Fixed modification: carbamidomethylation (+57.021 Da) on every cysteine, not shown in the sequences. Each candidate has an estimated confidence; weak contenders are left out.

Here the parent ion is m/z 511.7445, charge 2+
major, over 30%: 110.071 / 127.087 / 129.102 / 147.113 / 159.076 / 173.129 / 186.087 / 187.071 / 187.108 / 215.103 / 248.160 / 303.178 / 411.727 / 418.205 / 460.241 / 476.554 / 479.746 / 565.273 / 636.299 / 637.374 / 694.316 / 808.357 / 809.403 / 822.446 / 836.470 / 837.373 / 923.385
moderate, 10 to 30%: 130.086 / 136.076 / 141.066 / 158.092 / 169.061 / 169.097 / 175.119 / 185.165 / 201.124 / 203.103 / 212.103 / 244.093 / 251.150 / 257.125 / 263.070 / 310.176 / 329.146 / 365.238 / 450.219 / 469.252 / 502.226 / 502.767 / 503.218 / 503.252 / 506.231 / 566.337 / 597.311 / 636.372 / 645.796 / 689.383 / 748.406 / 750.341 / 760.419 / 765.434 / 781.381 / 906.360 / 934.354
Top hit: M[Oxidation]DADINVTK
Match probability: 90%
Modified residues: oxidation on M1; Molecular formula: C41H71N11O17S; Precursor mass error: -0.6 ppm; Matched intensity: 13%; Bond coverage: 4 of 8; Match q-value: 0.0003; Neutral mass: 1021.474 Da
Peak assignments: y(1)-H2O (129.102) | y(1)-NH3 (130.086) | y(1) (147.113) | y(2) (248.160) | b(2) (263.070) | precursor-CH4SO²⁺ (479.746) | y(6) (689.383) | y(7) (760.419)
Further peaks fit a co-eluting peptide: VDNEFDQR, 2+, precursor 511.73. Ions: y(1) (175.119) | b(2) (215.103) | y(2) (303.178) | b(3) (329.146) | y(3) (418.205) | y(4) (565.273) | y(5) (694.316) | y(6) (808.357) | y(7) (923.385)

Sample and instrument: The sample was prepared from Homo sapiens. The sample: material: PBMC-derived macrophages; treatment: IFN-gamma; dose: 10 ng/mL; time: 48 h; medium: RPMI-1640 with 5% human serum and M-CSF. The proteins underwent trypsin digestion. These are HCD spectra acquired on Orbitrap Exploris 480.